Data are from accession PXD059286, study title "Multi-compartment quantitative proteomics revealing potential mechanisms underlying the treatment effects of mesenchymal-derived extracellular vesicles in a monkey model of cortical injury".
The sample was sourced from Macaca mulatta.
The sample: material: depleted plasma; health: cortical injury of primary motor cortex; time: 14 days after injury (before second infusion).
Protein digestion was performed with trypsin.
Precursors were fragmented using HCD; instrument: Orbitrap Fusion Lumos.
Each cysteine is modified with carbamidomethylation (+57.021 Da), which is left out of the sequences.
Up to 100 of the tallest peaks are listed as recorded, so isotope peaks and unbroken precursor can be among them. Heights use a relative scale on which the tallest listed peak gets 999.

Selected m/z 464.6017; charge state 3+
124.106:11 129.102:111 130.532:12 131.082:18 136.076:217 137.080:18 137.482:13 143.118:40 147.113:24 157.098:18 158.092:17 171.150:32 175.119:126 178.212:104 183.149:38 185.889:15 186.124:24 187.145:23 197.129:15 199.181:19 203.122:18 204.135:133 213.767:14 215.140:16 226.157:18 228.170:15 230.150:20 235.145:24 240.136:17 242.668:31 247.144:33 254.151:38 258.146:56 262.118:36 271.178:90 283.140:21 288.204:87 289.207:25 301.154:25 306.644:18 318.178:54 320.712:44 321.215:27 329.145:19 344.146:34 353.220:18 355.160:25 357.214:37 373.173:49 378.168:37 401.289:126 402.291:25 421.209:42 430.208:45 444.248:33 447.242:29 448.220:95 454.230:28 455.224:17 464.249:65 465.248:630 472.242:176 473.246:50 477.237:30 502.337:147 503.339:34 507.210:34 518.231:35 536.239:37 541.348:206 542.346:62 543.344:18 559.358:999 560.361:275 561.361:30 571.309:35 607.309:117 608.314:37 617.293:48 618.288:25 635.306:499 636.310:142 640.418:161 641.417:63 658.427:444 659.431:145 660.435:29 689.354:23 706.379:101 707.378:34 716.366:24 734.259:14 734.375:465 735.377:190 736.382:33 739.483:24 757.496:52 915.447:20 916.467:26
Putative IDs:
  KEDVYVVGTILR, probability 99%
Molecular formula: C63H106N16O19 | Bonds covered: 10 of 11 | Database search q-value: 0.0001 | Order not fixed by the main ion series: K1-E2
Explained peaks: {"129.102": "int VG-CO", "136.076": "imm. Y", "137.080": "imm. Y 13C", "157.098": "int VG", "158.092": "y1-NH3", "175.119": "y1", "187.145": "int TI-CO", "197.129": "int TI-H2O", "215.140": "int TI", "230.150": "a2", "240.136": "b2-H2O", "242.668": "y4-H2O^2", "258.146": "b2", "271.178": "y2-NH3", "288.204": "y2", "289.207": "y2 13C", "320.712": "y6-H2O^2", "321.215": "y6-H2O^2 13C", "344.146": "int EDV", "355.160": "b3-H2O", "357.214": "int VVGT", "373.173": "b3", "378.168": "int DVY", "401.289": "y3", "402.291": "y3 13C", "444.248": "a4", "454.230": "b4-H2O", "472.242": "b4", "473.246": "b4 13C", "477.237": "int DVYV", "502.337": "y4", "503.339": "y4 13C", "507.210": "int EDVY", "541.348": "y5-H2O", "542.346": "y5-H2O 13C", "559.358": "y5", "560.361": "y5 13C", "561.361": "y5 13C2", "607.309": "a5", "608.314": "a5 13C", "617.293": "b5-H2O", "635.306": "b5", "636.310": "b5 13C", "640.418": "y6-H2O", "641.417": "y6-H2O 13C", "658.427": "y6", "659.431": "y6 13C", "660.435": "y6 13C2", "706.379": "a6", "707.378": "a6 13C", "716.366": "b6-H2O", "734.375": "b6", "735.377": "b6 13C", "736.382": "b6 13C2", "739.483": "y7-H2O", "757.496": "y7"}